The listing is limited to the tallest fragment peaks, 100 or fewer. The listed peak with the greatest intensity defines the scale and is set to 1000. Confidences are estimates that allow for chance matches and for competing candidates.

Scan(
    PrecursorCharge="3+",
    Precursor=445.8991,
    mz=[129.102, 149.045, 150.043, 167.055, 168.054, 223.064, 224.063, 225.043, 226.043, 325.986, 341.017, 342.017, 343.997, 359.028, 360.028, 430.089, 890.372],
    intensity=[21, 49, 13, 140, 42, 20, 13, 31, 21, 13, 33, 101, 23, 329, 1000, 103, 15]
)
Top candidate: M(+15.99)DVDDIKVEKK (confidence 0.60)
Assignments:
129.102  y1-H2O

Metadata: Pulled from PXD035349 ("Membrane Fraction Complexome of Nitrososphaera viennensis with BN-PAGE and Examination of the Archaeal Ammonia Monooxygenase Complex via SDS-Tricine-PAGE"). The sample analysed here came from Nitrososphaera viennensis EN76. The proteins underwent trypsin digestion. Run on Q Exactive HF. Where isotope peaks gave a fragment's charge, it was converted to its singly charged m/z.